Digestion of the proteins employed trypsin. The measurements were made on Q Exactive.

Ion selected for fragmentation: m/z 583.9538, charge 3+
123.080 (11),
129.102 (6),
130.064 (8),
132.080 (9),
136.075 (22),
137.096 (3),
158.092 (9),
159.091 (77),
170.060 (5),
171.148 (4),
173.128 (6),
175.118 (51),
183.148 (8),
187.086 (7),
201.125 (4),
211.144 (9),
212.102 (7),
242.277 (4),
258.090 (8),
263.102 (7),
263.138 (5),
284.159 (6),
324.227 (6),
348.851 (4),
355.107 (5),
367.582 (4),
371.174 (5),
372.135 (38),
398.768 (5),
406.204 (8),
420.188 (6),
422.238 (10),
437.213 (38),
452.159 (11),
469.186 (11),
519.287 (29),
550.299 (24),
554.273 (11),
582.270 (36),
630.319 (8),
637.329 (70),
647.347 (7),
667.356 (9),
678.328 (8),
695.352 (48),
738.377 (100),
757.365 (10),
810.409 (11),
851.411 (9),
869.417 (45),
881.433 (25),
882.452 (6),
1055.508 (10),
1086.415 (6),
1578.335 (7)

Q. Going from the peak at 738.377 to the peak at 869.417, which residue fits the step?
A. Observed difference: 131.040. Matching residue: methionine (M). Residue mass: 131.040.

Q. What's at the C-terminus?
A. Arginine [R].

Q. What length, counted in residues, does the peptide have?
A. 14 amino acid residues.

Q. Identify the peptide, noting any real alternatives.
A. C[+57.0215]PNPILWMTSLFDR
Confidence in the match: confident, 99%

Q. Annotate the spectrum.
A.
158.09	y_1-NH3+
159.09	Imm-W
173.13	internal-SL-CO
175.12	y_1+
183.15	internal-PI-CO
201.13	internal-SL
211.14	internal-PI
212.10	internal-PN
258.09	b_2+
263.10	internal-FD
324.23	internal-PIL
355.11	b_3-NH3+
372.14	b_3+
420.19	y_3-NH3+
422.24	internal-PNPI
437.21	y_3+
452.16	b_4-NH3+
469.19	b_4+
550.30	y_4+
554.27	a_5+
582.27	b_5+
637.33	y_5+
667.36	a_6+
678.33	b_6-NH3+
695.35	b_6+
738.38	y_6+
851.41	y_7-H2O+
869.42	y_7+
881.43	b_7+

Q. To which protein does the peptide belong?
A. NAD-dependent epimerase/dehydratase domain-containing protein (MEDL_32712, A0A8S3SEA7), residues 288 to 301.

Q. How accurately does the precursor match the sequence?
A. Referenced to the computed m/z of 583.9532, the error is +1.0 ppm.

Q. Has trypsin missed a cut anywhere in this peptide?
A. Zero.